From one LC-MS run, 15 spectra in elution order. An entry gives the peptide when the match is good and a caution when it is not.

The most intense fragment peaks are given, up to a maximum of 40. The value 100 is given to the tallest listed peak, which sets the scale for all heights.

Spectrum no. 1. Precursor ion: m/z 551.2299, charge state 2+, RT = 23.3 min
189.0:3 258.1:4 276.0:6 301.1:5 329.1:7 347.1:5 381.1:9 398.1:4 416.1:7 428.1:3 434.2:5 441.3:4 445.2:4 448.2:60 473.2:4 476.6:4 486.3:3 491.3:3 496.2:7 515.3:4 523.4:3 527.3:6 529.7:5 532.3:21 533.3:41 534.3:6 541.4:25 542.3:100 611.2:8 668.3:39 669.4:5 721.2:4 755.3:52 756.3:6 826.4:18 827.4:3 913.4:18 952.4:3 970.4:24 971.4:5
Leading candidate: MGSASGN[Deamidated]DFSK [high, 99%]
Molecular formula: C44H68N12O19S; Calculated mass: 1100.4444 Da; Backbone bonds with an ion: 8 of 10; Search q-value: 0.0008
Matched peaks:
189.0 → b2
258.1 → b3-H2O
276.0 → b3
329.1 → b4-H2O
347.1 → b4
381.1 → y3
416.1 → b5-H2O
434.2 → b5
448.2 → y9-H2O^2
473.2 → b6-H2O
491.3 → b6
496.2 → y4
542.3 → precursor-H2O^2
611.2 → y5
668.3 → y6
669.4 → y6 iso1
721.2 → b8
755.3 → y7
756.3 → y7 iso1
826.4 → y8
827.4 → y8 iso1
913.4 → y9
952.4 → y10-H2O
970.4 → y10
971.4 → y10 iso1

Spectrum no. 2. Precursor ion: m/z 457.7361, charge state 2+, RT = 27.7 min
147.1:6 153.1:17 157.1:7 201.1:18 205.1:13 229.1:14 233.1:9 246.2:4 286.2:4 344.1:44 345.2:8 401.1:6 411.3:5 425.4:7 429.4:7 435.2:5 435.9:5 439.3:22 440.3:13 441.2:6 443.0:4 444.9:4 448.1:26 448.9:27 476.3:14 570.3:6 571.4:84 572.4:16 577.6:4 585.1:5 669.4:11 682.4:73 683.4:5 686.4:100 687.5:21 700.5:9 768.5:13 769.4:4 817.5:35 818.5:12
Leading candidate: PMDPEVVK [high, 99%]
Molecular formula: C40H67N9O13S; Calculated mass: 913.4579 Da; Backbone bonds with an ion: 7 of 7; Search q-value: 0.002
Matched peaks:
147.1 → y1
201.1 → a2
229.1 → b2
246.2 → y2
286.2 → y5^2
344.1 → b3
441.2 → b4
448.9 → precursor-H2O^2
570.3 → b5
571.4 → y5
572.4 → y5 iso1
669.4 → b6
686.4 → y6
687.5 → y6 iso1
768.5 → b7
769.4 → b7 iso1
817.5 → y7
818.5 → y7 iso1

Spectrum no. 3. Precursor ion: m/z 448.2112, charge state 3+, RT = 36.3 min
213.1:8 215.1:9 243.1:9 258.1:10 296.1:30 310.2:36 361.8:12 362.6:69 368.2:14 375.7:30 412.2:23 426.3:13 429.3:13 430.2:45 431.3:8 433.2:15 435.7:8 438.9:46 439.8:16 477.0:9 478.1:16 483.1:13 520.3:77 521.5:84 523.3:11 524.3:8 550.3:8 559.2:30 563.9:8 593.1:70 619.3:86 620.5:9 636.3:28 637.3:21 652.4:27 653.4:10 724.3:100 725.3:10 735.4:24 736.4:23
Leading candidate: DKYIVMDEN[Deamidated]SK [fairly high, 95%]
Molecular formula: C57H91N13O22S; Calculated mass: 1341.6122 Da; Backbone bonds with an ion: 5 of 10; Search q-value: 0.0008
Matched peaks:
310.2 → b5^2
362.6 → y6^2
375.7 → b6^2
412.2 → y7^2
433.2 → b7^2
478.1 → y4
520.3 → b4
550.3 → y9^2
593.1 → y5
619.3 → b5
620.5 → b5 iso1
724.3 → y6
725.3 → y6 iso1

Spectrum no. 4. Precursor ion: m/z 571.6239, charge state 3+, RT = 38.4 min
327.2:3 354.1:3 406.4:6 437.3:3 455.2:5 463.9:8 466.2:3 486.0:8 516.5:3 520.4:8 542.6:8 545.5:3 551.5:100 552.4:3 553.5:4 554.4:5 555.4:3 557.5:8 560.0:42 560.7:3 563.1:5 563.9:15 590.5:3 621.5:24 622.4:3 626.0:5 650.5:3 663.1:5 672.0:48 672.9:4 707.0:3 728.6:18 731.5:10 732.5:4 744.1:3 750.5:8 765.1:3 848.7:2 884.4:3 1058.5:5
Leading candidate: QEITDSIDASHAVK[Carbamyl]R [medium, 80%]
Matched peaks:
327.2 → y5^2
354.1 → b3-NH3
406.4 → y7^2
463.9 → y8^2
486.0 → y13^3
516.5 → y4
520.4 → y9^2
563.9 → y10^2
621.5 → y11^2
672.0 → y12^2
728.6 → y13^2
884.4 → b8-H2O

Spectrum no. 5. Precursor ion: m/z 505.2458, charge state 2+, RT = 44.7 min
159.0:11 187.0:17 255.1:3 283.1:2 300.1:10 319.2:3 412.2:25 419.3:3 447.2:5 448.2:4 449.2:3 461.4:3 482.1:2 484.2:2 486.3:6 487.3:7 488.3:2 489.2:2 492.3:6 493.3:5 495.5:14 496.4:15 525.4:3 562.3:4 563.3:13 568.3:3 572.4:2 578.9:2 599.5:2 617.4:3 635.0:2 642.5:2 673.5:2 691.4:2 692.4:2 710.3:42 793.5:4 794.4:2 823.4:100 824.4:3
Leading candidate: SVLFDEN[Deamidated]GK [fairly high, 95%]
Molecular formula: C44H68N10O17; Calculated mass: 1008.4764 Da; Backbone bonds with an ion: 5 of 8; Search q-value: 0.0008
Matched peaks:
159.0 → a2
187.0 → b2
300.1 → b3
319.2 → y3
412.2 → y7^2
419.3 → a4
447.2 → b4
496.4 → precursor-H2O^2
562.3 → b5
563.3 → y5
691.4 → b6
710.3 → y6
823.4 → y7
824.4 → y7 iso1

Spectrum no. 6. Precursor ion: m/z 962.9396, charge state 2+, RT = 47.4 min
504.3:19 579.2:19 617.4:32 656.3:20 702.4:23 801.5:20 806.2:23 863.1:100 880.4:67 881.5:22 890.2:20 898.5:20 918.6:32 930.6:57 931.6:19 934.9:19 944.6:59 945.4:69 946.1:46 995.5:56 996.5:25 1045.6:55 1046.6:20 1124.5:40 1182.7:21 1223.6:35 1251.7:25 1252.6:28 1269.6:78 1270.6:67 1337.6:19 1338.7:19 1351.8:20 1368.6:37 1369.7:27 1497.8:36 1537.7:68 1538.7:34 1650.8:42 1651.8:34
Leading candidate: AENIEVSDDEVNAELQK with a sodium ion in place of a proton (+21.982 Da) (unlocalised) [fairly high, 90%]
Matched peaks:
656.3 → b6
702.4 → y6
801.5 → y7
806.2 → y14^2
863.1 → y15^2
880.4 → b8
881.5 → b8 iso1
930.6 → y8
931.6 → y8 iso1
995.5 → b9
996.5 → b9 iso1
1045.6 → y9
1046.6 → y9 iso1
1124.5 → b10
1182.7 → y10
1223.6 → b11
1251.7 → y11-H2O
1252.6 → y11-NH3
1269.6 → y11
1270.6 → y11 iso1
1337.6 → b12
1338.7 → b12 iso1
1368.6 → y12
1369.7 → y12 iso1
1497.8 → y13
1537.7 → b14
1538.7 → b14 iso1
1650.8 → b15
1651.8 → b15 iso1

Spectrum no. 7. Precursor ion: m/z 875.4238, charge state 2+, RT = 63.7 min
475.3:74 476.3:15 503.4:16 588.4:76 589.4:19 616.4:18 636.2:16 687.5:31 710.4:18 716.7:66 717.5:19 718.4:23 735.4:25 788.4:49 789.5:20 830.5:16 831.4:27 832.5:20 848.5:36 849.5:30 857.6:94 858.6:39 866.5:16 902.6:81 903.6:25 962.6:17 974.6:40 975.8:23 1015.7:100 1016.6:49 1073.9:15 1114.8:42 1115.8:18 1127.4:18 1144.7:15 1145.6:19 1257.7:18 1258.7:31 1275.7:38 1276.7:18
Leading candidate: YDDNQVLNTVIGGN[Deamidated]AR [fairly high, 85%]
Molecular formula: C73H116N22O28; Calculated mass: 1748.8329 Da; Backbone bonds with an ion: 7 of 15; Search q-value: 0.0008
Matched peaks:
475.3 → y5
476.3 → y5 iso1
588.4 → y6
589.4 → y6 iso1
636.2 → b5
687.5 → y7
718.4 → b6-NH3
735.4 → b6
788.4 → y8
789.5 → y8 iso1
830.5 → b7-H2O
831.4 → b7-NH3
848.5 → b7
866.5 → precursor-H2O^2
902.6 → y9
903.6 → y9 iso1
962.6 → b8
1015.7 → y10
1016.6 → y10 iso1
1114.8 → y11
1115.8 → y11 iso1
1144.7 → b10-H2O
1145.6 → b10-NH3
1257.7 → b11-H2O
1258.7 → b11-NH3
1275.7 → b11
1276.7 → b11 iso1

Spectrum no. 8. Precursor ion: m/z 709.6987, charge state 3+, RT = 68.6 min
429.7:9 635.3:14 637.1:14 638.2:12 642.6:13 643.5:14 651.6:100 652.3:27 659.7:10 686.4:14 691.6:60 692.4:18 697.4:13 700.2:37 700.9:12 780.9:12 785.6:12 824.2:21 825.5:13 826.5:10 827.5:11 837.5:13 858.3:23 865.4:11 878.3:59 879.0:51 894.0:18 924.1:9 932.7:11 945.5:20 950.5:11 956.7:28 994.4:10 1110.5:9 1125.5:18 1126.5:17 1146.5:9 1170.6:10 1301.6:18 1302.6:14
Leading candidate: NLIILSN[Deamidated]GENISPEEIENK [low, 60%] or NLIILSNGEN[Deamidated]ISPEEIENK [very low, 20%]
Matched peaks (best match):
429.7 → y7^2
635.3 → b12^2
651.6 → y11^2
780.9 → y14^2
837.5 → y15^2
858.3 → y7
894.0 → y16^2
945.5 → y8
950.5 → y17^2
1301.6 → y11
1302.6 → y11 iso1

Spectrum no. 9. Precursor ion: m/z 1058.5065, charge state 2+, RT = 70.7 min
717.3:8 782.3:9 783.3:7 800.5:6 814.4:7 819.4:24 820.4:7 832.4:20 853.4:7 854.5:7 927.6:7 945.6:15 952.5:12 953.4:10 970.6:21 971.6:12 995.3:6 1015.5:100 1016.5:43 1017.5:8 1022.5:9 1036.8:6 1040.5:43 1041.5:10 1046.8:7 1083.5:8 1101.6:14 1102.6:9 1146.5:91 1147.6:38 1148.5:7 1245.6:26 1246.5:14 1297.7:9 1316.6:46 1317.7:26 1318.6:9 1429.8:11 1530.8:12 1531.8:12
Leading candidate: AN[Deamidated]NADVTIAVMPVPMEEASR [low, 40%] or ANN[Deamidated]ADVTIAVMPVPMEEASR [low, 40%]
Matched peaks (best match):
782.3 → b8-H2O
800.5 → b8
819.4 → y7
820.4 → y7 iso1
853.4 → b9-H2O
952.5 → b10-H2O
970.6 → b10
971.6 → b10 iso1
1015.5 → y9
1016.5 → y9 iso1
1083.5 → b11-H2O
1101.6 → b11
1102.6 → b11 iso1
1146.5 → y10
1147.6 → y10 iso1
1245.6 → y11
1246.5 → y11 iso1
1297.7 → b13
1316.6 → y12
1317.7 → y12 iso1
1429.8 → y13
1530.8 → y14
1531.8 → y14 iso1

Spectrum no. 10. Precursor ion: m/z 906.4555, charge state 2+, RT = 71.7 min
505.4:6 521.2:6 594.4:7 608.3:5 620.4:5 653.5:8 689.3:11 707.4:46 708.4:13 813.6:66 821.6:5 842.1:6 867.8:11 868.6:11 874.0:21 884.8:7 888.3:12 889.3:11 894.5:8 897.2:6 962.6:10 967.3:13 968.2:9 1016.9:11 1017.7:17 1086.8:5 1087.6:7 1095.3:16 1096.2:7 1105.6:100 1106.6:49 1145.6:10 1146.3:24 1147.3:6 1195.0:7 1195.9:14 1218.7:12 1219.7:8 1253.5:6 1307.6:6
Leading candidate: VSPFYIPTSISN[Deamidated]MAAGR [medium, 80%]
Matched peaks:
505.4 → y5
594.4 → b5
620.4 → y6
689.3 → y7-H2O or b6-H2O
707.4 → y7 or b6
813.6 → y15^2
1105.6 → y11
1106.6 → y11 iso1
1218.7 → y12
1219.7 → y12 iso1
1307.6 → b12

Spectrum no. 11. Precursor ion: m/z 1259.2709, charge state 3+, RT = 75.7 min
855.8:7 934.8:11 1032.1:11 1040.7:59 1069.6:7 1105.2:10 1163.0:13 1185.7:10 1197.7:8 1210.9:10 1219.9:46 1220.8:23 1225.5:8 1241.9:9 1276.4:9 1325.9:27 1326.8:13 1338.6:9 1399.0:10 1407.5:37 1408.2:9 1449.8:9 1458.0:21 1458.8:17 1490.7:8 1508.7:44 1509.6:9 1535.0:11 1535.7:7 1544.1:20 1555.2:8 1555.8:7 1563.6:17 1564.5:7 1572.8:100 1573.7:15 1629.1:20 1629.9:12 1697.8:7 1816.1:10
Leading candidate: SVFDALGATTYVINDEPN[Deamidated]GTNINNNAGSTHIEGLQK [low, 40%] or SVFDALGATTYVINDEPNGTNINNN[Deamidated]AGSTHIEGLQK [very low, 10%] or SVFDALGATTYVINDEPNGTNINN[Deamidated]NAGSTHIEGLQK [very low, 10%] or SVFDALGATTYVINDEPNGTNIN[Deamidated]NNAGSTHIEGLQK [very low, 10%]
Matched peaks (best match):
855.8 → y16^2
934.8 → y18^2
1040.7 → y20^2
1069.6 → y10
1105.2 → y21^2
1163.0 → y22^2
1197.7 → a12 or y34^3
1219.9 → y23^2
1225.5 → b12
1276.4 → y24^2
1325.9 → y25^2
1338.6 → b13
1407.5 → y26^2
1458.0 → y27^2
1508.7 → y28^2
1544.1 → y29^2
1629.1 → y31^2

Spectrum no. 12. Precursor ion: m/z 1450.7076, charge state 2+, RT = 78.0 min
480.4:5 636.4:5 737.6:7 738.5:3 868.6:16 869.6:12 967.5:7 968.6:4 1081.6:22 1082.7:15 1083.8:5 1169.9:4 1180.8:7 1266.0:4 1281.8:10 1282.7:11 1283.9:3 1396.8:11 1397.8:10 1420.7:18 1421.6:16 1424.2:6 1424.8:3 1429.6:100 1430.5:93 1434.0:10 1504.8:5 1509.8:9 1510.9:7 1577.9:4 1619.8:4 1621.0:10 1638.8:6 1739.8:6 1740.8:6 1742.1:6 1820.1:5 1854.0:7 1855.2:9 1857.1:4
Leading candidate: AGLEGYEVGK[Carbamyl]NTELDTVNVMTGVFTGR [fairly high, 85%]
Molecular formula: C124H198N34O44S; Calculated mass: 2899.4022 Da; Backbone bonds with an ion: 14 of 26; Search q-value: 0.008
Matched peaks:
480.4 → y4
636.4 → y6
737.6 → y7
738.5 → y7 iso1
868.6 → y8
967.5 → y9
968.6 → y9 iso1
1081.6 → y10
1082.7 → y10 iso1
1180.8 → y11
1266.0 → y23^2
1281.8 → y12
1396.8 → y13
1397.8 → y13 iso1
1504.8 → b14
1509.8 → y14
1510.9 → y14 iso1
1619.8 → b15
1621.0 → y15-H2O
1638.8 → y15
1739.8 → y16
1740.8 → y16 iso1
1820.1 → b17
1854.0 → y17
1855.2 → y17 iso1

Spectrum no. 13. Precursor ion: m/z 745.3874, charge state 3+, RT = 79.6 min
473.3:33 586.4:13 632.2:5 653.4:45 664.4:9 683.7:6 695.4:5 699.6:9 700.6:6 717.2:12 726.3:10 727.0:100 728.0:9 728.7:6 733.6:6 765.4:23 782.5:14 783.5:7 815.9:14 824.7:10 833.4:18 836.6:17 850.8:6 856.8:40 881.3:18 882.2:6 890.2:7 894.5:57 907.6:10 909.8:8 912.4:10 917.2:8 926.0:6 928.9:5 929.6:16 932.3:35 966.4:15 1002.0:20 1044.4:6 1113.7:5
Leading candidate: LDNLLNVFPDN[Deamidated]AASYLGLAGR [fairly high, 85%]
Molecular formula: C100H156N26O32; Calculated mass: 2233.1379 Da; Backbone bonds with an ion: 10 of 20; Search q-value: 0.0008
Matched peaks:
473.3 → y5
586.4 → y6
653.4 → y13^2
664.4 → b12^2
727.0 → y14^2
765.4 → b7-NH3
782.5 → b7
783.5 → b7 iso1
815.9 → b15-H2O^2
824.7 → y16-H2O^2 or b15^2
833.4 → y16^2
836.6 → y8
890.2 → y17^2
907.6 → y9
929.6 → b8
966.4 → b18^2
1002.0 → b19^2

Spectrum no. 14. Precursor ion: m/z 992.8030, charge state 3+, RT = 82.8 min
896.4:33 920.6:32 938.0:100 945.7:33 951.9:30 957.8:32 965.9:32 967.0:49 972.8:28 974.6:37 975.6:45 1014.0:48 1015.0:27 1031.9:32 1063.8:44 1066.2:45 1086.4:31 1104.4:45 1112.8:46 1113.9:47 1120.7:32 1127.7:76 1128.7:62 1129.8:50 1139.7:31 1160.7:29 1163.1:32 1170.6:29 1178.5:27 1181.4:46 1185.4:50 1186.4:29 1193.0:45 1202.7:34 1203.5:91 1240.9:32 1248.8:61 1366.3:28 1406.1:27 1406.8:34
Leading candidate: MEELILDETEPQDALDALVEEIN[Deamidated]AQF [very low, 25%] or MEELILDETEPQ[Deamidated]DALDALVEEINAQF [very low, 20%] or MEELILDETEPQDALDALVEEINAQ[Deamidated]F [very low, 5%]
Matched peaks (best match):
957.8 → b17^2
1014.0 → b18^2
1203.5 → b10
1406.1 → b25^2

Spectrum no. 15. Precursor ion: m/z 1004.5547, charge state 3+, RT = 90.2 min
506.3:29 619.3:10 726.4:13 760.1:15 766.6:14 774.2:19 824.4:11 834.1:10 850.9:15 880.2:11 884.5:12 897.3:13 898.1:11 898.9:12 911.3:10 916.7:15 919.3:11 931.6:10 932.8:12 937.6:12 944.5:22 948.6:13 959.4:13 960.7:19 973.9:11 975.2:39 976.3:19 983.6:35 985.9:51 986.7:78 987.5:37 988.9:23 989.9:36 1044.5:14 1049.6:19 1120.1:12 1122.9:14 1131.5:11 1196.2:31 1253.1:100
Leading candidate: LSTIVEVFM[Oxidation]FITGILLTAMFFLPVYK as its M+2 isotope [low, 60%]
Matched peaks:
506.3 → y4
619.3 → y5
766.6 → y6
983.6 → b18^2
1044.5 → y8
1049.6 → b19^2
1122.9 → b20^2
1196.2 → b21^2
1253.1 → b22^2

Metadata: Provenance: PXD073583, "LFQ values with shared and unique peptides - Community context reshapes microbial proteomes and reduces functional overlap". Recorded for this sample: medium: YCFA medium. Protease: trypsin. The technique used to fragment the peptides was CID. Fragment m/z values are accurate only to about 0.5.